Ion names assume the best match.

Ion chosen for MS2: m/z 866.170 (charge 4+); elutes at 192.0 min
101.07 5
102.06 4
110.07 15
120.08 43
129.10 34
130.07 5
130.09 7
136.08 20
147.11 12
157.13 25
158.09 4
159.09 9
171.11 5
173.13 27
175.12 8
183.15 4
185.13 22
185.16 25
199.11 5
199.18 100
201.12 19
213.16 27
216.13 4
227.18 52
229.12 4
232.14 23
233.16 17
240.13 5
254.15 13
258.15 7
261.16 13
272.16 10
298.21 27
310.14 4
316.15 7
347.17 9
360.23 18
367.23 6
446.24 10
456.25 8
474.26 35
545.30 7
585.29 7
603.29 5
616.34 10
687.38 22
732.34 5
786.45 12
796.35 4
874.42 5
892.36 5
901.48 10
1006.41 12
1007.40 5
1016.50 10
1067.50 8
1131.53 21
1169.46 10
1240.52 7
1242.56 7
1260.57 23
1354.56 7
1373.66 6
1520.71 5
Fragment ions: y1 147.11, y4 474.26, y5 603.29, y6 732.34, y7 892.36, y8 1006.41, y9 1169.46, y10 1240.52, y11 1354.56, b2 227.18, b3 298.21, y1-H2O 129.10, y1-NH3 130.09, y2-H2O 258.15, y4-H2O 456.25, y4-NH3^2 229.12, y5-H2O 585.29, a2 199.18, int ALS-H2O 254.15, int ALS 272.16, int SID 316.15, immonium E 102.06, immonium H 110.07, immonium Y 136.08, immonium W 159.09
Top candidate: LIALSIDSVEDHLAWSKDINAYNC[+57.0215]EEPTEK isolated at M+1 (confidence 0.90)
Mods: carbamidomethylation on C24
Theoretical neutral mass: 3459.6504 Da
Matched intensity: 46%
Bond coverage: 11 of 29
Neutral mass: 3460.651 Da (M+1 peak)

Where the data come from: The sample under study is from Homo sapiens. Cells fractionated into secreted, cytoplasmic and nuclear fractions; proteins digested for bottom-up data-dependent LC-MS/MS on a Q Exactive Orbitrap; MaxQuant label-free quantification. Conditions of this sample: material: primary fibroblasts; treatment: untreated control; extract: cytoplasmic fraction; method: LC-MS/MS data-dependent, Q Exactive, label-free. Digested with trypsin. Fragmented using HCD.